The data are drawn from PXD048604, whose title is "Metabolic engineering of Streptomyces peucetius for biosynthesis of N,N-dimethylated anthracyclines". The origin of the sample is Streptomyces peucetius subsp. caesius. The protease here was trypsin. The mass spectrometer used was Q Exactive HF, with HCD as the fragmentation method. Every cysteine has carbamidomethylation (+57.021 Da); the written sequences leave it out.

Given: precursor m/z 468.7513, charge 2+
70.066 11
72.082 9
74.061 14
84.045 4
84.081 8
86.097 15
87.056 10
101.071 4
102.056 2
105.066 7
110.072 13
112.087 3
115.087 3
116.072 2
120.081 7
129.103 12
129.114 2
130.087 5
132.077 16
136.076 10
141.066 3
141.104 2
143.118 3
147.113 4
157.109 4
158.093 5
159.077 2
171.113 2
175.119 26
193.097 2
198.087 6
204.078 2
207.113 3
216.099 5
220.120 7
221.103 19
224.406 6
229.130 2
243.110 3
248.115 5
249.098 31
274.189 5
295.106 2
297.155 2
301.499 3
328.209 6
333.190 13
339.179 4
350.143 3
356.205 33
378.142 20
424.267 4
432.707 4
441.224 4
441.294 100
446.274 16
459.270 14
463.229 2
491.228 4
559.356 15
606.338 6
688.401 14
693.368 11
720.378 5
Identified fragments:
175.119	y1+ +R
333.190	y3+ +SA
446.274	y4+ +L
559.356	y5+ +L
688.401	y6+ +E
249.098	b2+ +(-17.03)-QH
378.142	b3+ +E
491.228	b4+ +L
157.109	y1-H2O+
158.093	y1-NH3+
229.130	y2-NH3+
84.045	a1+
221.103	a2+
350.143	a3+
463.229	a4+
86.097	immonium L/I
101.071	immonium Q
102.056	immonium E
110.072	immonium H
112.087	immonium R-NH3
129.114	immonium R
Top candidate: (-17.03)-QHELLSAR
Posterior probability: 99%
Mods: cyclisation to pyroglutamate on the N-terminus
Monoisotopic mass: 935.4825 Da
Matched intensity: 37%
Backbone bonds with an ion: 5 of 7
Protein: MerR family transcriptional regulator (OGH68_20370, A0ABY6ICW9)
Residues: 83-90
Organism: Streptomyces peucetius
Measured neutral mass: 935.488 Da